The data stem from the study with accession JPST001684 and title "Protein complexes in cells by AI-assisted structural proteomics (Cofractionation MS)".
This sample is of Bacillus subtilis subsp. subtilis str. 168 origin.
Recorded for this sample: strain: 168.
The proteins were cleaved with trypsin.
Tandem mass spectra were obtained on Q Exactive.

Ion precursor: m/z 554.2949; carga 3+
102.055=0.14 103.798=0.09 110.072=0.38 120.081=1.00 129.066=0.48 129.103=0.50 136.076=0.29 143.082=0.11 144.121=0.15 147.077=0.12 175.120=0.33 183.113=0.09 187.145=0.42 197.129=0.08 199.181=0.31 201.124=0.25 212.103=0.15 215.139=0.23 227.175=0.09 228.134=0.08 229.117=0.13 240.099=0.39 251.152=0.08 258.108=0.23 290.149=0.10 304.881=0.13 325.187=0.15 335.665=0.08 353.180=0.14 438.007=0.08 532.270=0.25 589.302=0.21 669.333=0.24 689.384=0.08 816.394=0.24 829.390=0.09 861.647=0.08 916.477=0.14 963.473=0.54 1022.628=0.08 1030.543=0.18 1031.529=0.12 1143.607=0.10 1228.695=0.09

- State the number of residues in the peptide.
  Its length is 13 residues.

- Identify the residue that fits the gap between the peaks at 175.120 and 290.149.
  The residue mass of aspartate (D) is 115.027, which matches the gap of 115.029.

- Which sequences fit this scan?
  EQIITLFFHLEDR
Confidence: confident, 99%
Close rivals: none

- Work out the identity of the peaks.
  175.120 [y1], 290.149 [y2], 532.270 [y4], 669.333 [y5], 816.394 [y6], 963.473 [y7], 589.302 [y9^2], 258.108 [b2], 240.099 [b2-H2O], 353.180 [b3-H2O], 102.055 [a1], 187.145 [internal IT-CO], 197.129 [internal IT-H2O], 199.181 [internal II-CO], 215.139 [internal IT], 227.175 [internal II], 251.152 [internal HL], 110.072 [immonium H], 120.081 [immonium F]

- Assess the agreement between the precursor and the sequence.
  Since the calculated m/z is 554.2946, the error works out to +0.5 ppm.

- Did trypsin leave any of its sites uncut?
  None present.

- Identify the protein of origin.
  UPF0735 ACT domain-containing protein YszB (yszB, P21204), residues 66 to 78.